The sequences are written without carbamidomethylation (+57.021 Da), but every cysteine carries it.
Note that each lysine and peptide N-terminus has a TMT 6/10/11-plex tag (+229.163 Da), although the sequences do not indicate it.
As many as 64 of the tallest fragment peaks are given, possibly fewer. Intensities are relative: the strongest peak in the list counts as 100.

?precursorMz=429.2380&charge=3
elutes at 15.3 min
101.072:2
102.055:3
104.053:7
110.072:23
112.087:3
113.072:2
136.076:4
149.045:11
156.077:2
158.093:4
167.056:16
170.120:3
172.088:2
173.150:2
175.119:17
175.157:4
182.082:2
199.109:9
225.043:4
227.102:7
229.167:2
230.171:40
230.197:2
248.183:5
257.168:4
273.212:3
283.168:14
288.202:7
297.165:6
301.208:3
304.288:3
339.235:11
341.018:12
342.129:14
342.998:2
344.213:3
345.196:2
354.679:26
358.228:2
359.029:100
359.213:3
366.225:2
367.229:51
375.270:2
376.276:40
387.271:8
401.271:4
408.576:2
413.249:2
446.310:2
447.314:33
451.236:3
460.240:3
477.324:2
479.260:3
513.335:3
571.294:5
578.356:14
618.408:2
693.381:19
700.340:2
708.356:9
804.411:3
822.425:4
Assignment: HPEDMAK, 99%
Chemical formula: C50[13C]8H94N12[15N]2O16S
Explained intensity: 53%
Cleavages seen: 6 of 6
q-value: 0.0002
Protein match: Checkpoint protein (Hus1, A6KJ83)
Protein positions: 223-229
Neutral mass: 1284.692 Da
Annotated peaks:
101.072:2 ?
102.055:3 E immonium
104.053:7 M immonium
110.072:23 H immonium
112.087:3 ?
113.072:2 ?
136.076:4 ?
149.045:11 ?
156.077:2 ?
158.093:4 ?
167.056:16 ?
170.120:3 ?
172.088:2 ?
173.150:2 ?
175.119:17 ?
175.157:4 ?
182.082:2 ?
199.109:9 int PE-CO
225.043:4 ?
227.102:7 int PE
229.167:2 ?
230.171:40 tag ion
230.197:2 ?
248.183:5 ?
257.168:4 ?
273.212:3 ?
283.168:14 ?
288.202:7 ?
297.165:6 b3++
301.208:3 ?
304.288:3 ?
339.235:11 a1
341.018:12 ?
342.129:14 int PED
342.998:2 ?
344.213:3 ?
345.196:2 ?
354.679:26 b4++
358.228:2 ?
359.029:100 ?
359.213:3 ?
366.225:2 ?
367.229:51 b1
375.270:2 ?
376.276:40 y1
387.271:8 ?
401.271:4 ?
408.576:2 ?
413.249:2 ?
446.310:2 ?
447.314:33 y2
451.236:3 y6-H2O++
460.240:3 y6++
477.324:2 ?
479.260:3 ?
513.335:3 ?
571.294:5 ?
578.356:14 y3
618.408:2 ?
693.381:19 y4
700.340:2 ?
708.356:9 b4
804.411:3 y5-H2O
822.425:4 y5

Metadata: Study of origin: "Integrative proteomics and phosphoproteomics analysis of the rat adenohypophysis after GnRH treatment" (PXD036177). The sample was sourced from Rattus norvegicus. Sample details: material: adenohypophysis; multiplexed conditions: negative control and GnRH (gonadorelin) treated. Digestion: trypsin. Acquisition details: instrument Q Exactive HF, fragmentation HCD.